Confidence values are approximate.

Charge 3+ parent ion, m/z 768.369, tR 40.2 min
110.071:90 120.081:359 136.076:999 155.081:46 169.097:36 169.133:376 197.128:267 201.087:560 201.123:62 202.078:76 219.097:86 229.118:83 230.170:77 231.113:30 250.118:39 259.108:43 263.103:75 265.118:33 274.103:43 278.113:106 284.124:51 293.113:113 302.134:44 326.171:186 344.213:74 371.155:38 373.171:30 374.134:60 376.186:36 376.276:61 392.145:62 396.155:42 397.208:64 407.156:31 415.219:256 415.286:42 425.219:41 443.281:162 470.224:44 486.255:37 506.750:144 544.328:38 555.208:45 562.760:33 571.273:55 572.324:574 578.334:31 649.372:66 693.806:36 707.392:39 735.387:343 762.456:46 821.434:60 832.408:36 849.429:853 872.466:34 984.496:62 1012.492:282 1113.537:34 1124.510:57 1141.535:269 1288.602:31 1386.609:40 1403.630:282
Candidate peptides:
* (+229.16)-NVEYNYEFDIVSDAPVEA | 0.99
Matched intensity: 89% | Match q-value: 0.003 | Protein match: Large ribosomal subunit protein bL9 (rplI, A0A1Z3W0V5) | Location: 136-153 | Termini: one end was not made by the enzyme | Order not shown by the fragments: I10-D13, P15-V16, E17-A18
Fragment annotation:
136.076: imm(Y)
849.429: b5
572.324: b3
201.087: y2-18
169.133: int. PV-28
120.081: imm(F)
735.387: b4
1012.492: b6
1403.630: b9
1141.535: b7
197.128: int. PV
415.219: y4
326.171: int. PVE
443.281: b2
293.113: int. EY
278.113: int. YN
219.097: y2
229.118: int. VE
230.170: cleaved tag
263.103: int. FD
344.213: b1
397.208: y4-18
392.145: int. EFD
984.496: a6
201.123: int. VE-28
374.134: int. EFD-18
821.434: a5
1124.510: b7-17
284.124: int. DAP
555.208: int. YEFD
302.134: int. VSD
274.103: int. SDA
415.286: a2
1386.609: b9-17
707.392: a4
250.118: int. YN-28
371.155: int. SDAP
544.328: a3
486.255: y5
832.408: b5-17
376.186: int. FDI
169.097: int. AP
1113.537: a7
265.118: int. EY-28
407.156: int. EYN
1288.602: b8
373.171: int. VSDA

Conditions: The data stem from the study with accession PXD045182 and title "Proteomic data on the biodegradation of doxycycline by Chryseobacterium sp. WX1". Biological source: Chryseobacterium sp. P567. Sample details: strain: WX1; material: cells; time: 24 h; medium: doxycycline degradation medium. The sample was digested using trypsin. Instrument: Orbitrap Exploris 480; fragmentation: HCD.